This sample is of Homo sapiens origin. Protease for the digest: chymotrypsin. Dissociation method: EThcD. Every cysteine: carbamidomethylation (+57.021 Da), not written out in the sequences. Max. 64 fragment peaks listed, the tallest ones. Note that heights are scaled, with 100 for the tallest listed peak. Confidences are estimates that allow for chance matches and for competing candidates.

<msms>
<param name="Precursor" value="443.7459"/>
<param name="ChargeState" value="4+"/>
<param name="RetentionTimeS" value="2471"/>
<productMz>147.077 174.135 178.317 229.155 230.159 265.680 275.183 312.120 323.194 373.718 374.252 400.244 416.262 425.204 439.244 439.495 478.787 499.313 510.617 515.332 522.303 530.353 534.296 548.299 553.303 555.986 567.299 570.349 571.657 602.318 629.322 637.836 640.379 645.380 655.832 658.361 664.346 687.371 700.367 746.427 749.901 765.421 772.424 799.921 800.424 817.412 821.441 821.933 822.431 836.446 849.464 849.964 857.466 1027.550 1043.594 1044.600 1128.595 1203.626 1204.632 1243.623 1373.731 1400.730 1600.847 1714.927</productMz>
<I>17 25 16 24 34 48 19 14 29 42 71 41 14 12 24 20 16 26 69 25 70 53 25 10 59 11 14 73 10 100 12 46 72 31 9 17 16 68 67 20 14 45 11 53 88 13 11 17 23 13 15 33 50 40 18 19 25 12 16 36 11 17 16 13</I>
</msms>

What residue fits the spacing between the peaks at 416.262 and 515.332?
Observed difference: 99.070. Matching residue: valine (V). Residue mass: 99.068.

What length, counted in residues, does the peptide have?
Residues: 16.

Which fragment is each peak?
{"c1": 174.135, "a2": 230.159, "c4^2": 265.680, "c2": 275.183, "c5^2": 323.194, "c6^2": 373.718, "c3": 374.252, "z4": 400.244, "y4": 416.262, "parent-H2O^4": 439.244, "parent-H2O^4 M+1": 439.495, "c8^2": 478.787, "z5": 499.313, "c13^3": 510.617, "y5": 515.332, "c9^2": 522.303, "c4": 530.353, "c14^3": 534.296, "c15^3": 553.303, "z6": 570.349, "c10^2": 602.318, "b11^2": 629.322, "c11^2": 637.836, "c5": 645.380, "c12^2": 687.371, "z13^2": 700.367, "c6": 746.427, "z14^2": 749.901, "c13^2": 765.421, "y15-NH3^2": 799.921, "z15^2": 800.424, "z8": 817.412, "z10": 1027.550, "c9": 1043.594, "c9 M+1": 1044.600, "z11": 1128.595, "c10": 1203.626, "c10 M+1": 1204.632, "z12": 1243.623, "c12": 1373.731, "z13+H": 1400.730, "z15+H": 1600.847}

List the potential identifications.
1) RTVRDTLPSCAVRAGL: 0.99